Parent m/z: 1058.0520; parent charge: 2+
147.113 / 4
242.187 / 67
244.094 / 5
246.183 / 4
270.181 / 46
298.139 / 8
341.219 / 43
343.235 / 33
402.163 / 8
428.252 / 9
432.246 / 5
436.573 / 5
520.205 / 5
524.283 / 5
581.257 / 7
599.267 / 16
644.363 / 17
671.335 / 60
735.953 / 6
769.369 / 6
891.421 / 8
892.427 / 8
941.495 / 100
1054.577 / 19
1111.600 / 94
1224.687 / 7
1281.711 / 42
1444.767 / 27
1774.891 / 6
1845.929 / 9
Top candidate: (cam)-VLASNEYGIGLPAETAEPVK
Certainty: 75%
Assigned peaks: 147.113 (y1), 242.187 (a2), 244.094 (internal-NE), 246.183 (y2), 270.181 (b2), 298.139 (internal-PAE), 341.219 (b3), 343.235 (y3), 402.163 (internal-ASNE), 428.252 (b4), 524.283 (b5-H2O), 599.267 (internal-PAETAE), 644.363 (y6), 671.335 (b6), 891.421 (b8), 892.427 (b8 iso1), 941.495 (y9), 1054.577 (y10), 1111.600 (y11), 1224.687 (y12), 1281.711 (y13), 1444.767 (y14), 1774.891 (y17), 1845.929 (y18)

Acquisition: Origin (species): Mus musculus. Recorded for this sample: material: soleus muscle fiber sarcoplasm, laser-microdissected; extract: tryptic digest. Digestion of the proteins employed trypsin. MS instrument: Q Exactive.